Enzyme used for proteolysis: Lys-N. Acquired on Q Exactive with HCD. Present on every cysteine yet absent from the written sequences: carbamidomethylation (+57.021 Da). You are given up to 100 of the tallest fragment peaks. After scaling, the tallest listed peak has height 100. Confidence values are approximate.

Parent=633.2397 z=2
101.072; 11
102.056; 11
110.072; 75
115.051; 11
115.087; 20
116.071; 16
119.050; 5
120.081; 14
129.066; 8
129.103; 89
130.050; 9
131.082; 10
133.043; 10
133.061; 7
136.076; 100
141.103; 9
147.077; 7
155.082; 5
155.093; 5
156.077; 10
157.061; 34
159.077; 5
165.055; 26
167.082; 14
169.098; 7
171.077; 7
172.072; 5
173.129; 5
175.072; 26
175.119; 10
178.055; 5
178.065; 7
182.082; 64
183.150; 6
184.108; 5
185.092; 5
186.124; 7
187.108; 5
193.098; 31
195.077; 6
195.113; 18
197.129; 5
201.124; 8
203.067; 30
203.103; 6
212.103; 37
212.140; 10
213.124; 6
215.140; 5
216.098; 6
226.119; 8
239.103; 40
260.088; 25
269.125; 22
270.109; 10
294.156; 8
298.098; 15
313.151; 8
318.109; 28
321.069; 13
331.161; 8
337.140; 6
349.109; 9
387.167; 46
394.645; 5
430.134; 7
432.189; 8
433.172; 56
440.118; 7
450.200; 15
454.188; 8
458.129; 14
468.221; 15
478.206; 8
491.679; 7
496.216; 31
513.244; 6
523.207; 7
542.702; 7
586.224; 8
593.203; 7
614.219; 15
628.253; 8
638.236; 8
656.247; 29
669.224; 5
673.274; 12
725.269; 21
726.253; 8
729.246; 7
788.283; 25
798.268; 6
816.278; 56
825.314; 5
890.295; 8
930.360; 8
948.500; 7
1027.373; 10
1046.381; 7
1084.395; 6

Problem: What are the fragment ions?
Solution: 182.08 y1, 239.10 y2, 450.20 y4, 203.07 b2, 260.09 b3, 496.22 b5, 656.25 b6, 816.28 b7, 1027.37 b9, 1084.40 b10, 542.70 b10++, 432.19 y4-H2O, 433.17 y4-NH3, 593.20 y5-NH3, 890.30 y7-NH3, 1046.38 y9-NH3, 478.21 b5-H2O, 638.24 b6-H2O, 798.27 b7-H2O, 175.07 a2, 468.22 a5, 628.25 a6, 788.28 a7, 269.13 int(PNG), 294.16 int(GVH), 454.19 int(GVHC), 458.13 int(HCC), 110.07 imm(H), 133.04 imm(C(cam)), 136.08 imm(Y)

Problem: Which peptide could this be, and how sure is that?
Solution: SDGVHCCPNGY (confidence 99%)